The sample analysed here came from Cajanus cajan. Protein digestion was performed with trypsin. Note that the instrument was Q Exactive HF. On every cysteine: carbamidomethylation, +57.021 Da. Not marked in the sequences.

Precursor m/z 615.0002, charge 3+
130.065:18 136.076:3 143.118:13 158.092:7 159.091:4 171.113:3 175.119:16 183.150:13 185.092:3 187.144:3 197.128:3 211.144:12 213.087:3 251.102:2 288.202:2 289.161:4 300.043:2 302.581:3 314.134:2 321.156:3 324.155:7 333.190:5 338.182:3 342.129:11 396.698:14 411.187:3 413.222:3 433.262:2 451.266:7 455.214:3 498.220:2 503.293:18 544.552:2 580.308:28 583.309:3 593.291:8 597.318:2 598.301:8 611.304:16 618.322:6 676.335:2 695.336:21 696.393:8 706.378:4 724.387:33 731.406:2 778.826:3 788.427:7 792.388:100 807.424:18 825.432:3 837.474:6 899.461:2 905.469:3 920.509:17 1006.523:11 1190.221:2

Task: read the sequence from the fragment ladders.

Since the precursor at m/z 615.0002 has charge 3+, its neutral mass is 1841.979 Da.

y ladder from the C-terminus, baseline water + proton = 19.018:
y1 175.119: +156.101 = R
y2 338.182: +163.063 = Y
y3 451.266: +113.084 = L/I
y4 580.308: +129.042 = E
y5 695.336: +115.028 = D
y6 792.388: +97.052 = P
y7 905.469: +113.081 = L/I
y8 1006.523: +101.054 = T
Final y -> MH+: 836.46 = a gap of unknown composition

We read the b series from the N-terminus, starting from a proton (1.007):
b2 211.144: +210.137 = tentatively L/I + P, order unknown
b? 611.304: +400.160 = a gap of unknown composition
b? 724.387: +113.083 = L/I
b? 837.474: +113.087 = L/I

What the steps support is <210.137><400.160>LLTLPDELYR; they leave the rest open. Any L could be I.

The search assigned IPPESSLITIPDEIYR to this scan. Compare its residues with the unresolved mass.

210.137 Da is IP, whose residues add up to 210.137.
400.160 Da is PESS, whose residues add up to 400.159.
Peptide mass: 1841.977 Da (calculated).

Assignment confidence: secure, 99%
Fragment annotation:
imm. Y	136.076
y1-17	158.092
y1	175.119
a2	183.150
internal PD-28	185.092
b2	211.144
internal PD	213.087
internal PES	314.134
y2-17	321.156
internal PPE	324.155
y2	338.182
internal PDE	342.129
y6^2	396.698
internal PPES	411.187
y3	451.266
internal IPDE	455.214
internal PPESS	498.220
y4	580.308
a6	583.309
b6-18	593.291
b6	611.304
y5	695.336
a7	696.393
b7-18	706.378
b7	724.387
y6	792.388
b8	837.474
y7	905.469
b9-18	920.509
y8	1006.523